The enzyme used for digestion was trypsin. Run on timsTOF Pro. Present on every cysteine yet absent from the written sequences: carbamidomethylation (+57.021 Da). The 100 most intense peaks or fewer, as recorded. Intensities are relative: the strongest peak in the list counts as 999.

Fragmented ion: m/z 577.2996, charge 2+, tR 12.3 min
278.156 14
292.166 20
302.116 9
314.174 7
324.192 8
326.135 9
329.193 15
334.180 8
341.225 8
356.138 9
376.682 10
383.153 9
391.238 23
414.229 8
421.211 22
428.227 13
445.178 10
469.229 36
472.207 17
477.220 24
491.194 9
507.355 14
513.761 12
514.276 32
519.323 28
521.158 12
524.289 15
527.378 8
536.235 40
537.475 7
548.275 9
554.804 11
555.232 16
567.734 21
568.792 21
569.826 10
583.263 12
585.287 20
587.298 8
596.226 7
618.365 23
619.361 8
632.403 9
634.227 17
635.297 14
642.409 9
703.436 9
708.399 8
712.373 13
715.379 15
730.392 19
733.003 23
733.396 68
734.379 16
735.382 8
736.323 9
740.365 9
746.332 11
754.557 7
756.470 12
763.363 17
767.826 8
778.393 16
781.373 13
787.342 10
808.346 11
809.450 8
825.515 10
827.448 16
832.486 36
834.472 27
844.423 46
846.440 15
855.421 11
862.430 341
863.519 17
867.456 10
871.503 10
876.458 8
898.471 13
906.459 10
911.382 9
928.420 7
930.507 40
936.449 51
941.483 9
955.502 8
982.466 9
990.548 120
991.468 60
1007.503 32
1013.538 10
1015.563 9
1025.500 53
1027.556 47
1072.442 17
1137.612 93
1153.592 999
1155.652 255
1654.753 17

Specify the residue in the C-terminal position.
Lysine (K)

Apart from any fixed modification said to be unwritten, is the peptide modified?
No, none to report.

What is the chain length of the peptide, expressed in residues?
The peptide is 9 residues long.

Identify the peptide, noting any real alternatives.
YKEDVQLMK (0.99)

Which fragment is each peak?
* 278.156 = y2
* 292.166 = b2
* 391.238 = y3
* 421.211 = b3
* 472.207 = internal EDVQ
* 536.235 = b4
* 568.792 = parent-NH3^2
* 618.365 = y5
* 635.297 = b5
* 715.379 = y6-H2O
* 733.396 = y6
* 746.332 = b6-NH3
* 763.363 = b6
* 844.423 = y7-H2O
* 862.430 = y7
* 876.458 = b7
* 990.548 = y8
* 1007.503 = b8
* 1153.592 = parent

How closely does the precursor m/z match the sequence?
Calculated m/z: 577.2997; error: -0.2 ppm.

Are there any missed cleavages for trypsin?
1, after K2.